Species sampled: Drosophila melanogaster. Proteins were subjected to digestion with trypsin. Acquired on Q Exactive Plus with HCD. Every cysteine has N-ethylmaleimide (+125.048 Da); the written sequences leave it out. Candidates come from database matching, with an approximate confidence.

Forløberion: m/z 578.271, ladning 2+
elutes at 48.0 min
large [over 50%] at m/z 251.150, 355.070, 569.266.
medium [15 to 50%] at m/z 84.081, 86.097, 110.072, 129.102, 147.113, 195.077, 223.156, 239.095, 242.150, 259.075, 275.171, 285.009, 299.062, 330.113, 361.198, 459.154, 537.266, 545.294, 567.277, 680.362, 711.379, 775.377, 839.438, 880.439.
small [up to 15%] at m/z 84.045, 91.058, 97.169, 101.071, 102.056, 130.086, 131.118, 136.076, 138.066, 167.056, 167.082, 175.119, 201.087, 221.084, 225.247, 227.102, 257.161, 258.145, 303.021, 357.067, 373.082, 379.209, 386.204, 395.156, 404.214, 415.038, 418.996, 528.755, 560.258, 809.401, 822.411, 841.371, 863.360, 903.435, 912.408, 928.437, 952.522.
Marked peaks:
  147.113 y1 +K
  275.171 y2 +Q
  404.214 y3 +E
  567.277 y4 +Y
  680.362 y5 +L
  809.401 y6 +E
  880.439 y7 +A
  129.102 y1-H2O
  130.086 y1-NH3
  257.161 y2-H2O
  258.145 y2-NH3
  386.204 y3-H2O
  259.075 b2-NH3
  330.113 b3-NH3
  459.154 b4-NH3
  863.360 b7-H2O
  101.071 a1
  569.266 precursor-H2O 2+
  84.045 imm. E-H2O
  84.081 imm. K-NH3
  86.097 imm. L/I
  102.056 imm. E
  136.076 imm. Y
Interpretation: QM(ox)AELYEQK - confident
Modified residues: oxidation on M2
Molecular formula: C49H78N12O18S
Calculated monoisotopic mass: 1154.5278 Da
Bonds covered: 7 of 8
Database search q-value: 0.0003
Protein: non-specific serine/threonine protein kinase (sti, M9PI41)
Protein positions: 646-654
Taxon: Drosophila melanogaster
Measured neutral mass: 1154.527 Da
Order taken from the database: Q1-M2